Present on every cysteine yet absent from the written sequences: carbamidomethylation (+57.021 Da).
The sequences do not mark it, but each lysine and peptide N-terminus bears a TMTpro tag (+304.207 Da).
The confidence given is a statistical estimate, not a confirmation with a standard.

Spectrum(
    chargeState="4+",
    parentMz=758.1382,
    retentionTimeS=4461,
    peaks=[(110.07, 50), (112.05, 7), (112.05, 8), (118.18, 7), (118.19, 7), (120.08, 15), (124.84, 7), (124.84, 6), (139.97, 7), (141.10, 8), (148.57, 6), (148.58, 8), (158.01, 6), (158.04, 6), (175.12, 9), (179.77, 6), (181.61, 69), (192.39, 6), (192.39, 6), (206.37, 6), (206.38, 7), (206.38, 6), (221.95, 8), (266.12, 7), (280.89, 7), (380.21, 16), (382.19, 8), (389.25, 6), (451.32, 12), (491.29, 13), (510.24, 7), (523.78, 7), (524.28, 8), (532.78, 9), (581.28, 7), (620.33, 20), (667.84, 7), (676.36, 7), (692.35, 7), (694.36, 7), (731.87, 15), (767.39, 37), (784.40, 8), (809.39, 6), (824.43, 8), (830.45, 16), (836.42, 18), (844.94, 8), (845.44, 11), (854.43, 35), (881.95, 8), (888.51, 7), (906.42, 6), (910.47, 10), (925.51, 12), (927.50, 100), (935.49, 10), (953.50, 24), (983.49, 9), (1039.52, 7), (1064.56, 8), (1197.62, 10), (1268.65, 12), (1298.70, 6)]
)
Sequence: WEFSVPFHQALN[Deamidated]GFHPAPLCTIR 95%
Molecular formula: C136[13C]7H206N34[15N]2O35S
Calculated monoisotopic mass: 3028.5343 Da
Precursor mass error: -3.5 ppm
Matched intensity: 63%
Bond coverage: 16 of 22
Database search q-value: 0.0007
Source protein: Damage-control phosphatase ARMT1 (ARMT1, Q9H993)
Neutral mass: 3028.524 Da
Order not shown by the fragments: P6-F7, A10-L11, G13-F14, P18-C20, T21-I22
Peaks accounted for:
110.07 imm H
120.08 imm F
175.12 y1+
266.12 HQ internal
380.21 y6++
382.19 PFH internal
389.25 y3+
491.29 b1+
510.24 PFHQ internal
523.78 y9-H2O++
524.28 y9-H2O++ 13C
532.78 y9++
581.28 PFHQA internal
620.33 b2+
667.84 b8++
692.35 y12++
694.36 PFHQAL internal
731.87 b9++
767.39 b3+
784.40 y14++
830.45 y7+
836.42 b4-H2O+
854.43 b4+
925.51 a5+
927.50 y8+
935.49 b5-H2O+
953.50 b5+
983.49 b14++
1064.56 y9+
1197.62 b7+
1268.65 y11+

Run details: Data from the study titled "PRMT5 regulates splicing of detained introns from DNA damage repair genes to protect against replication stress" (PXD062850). Material from Homo sapiens was analysed. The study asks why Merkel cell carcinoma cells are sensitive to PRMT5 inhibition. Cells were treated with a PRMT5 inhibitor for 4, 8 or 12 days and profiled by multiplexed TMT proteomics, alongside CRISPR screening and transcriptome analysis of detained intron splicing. The sample: material: Merkel cell carcinoma cells. Protein cleavage by trypsin. These are HCD spectra acquired on Orbitrap Eclipse.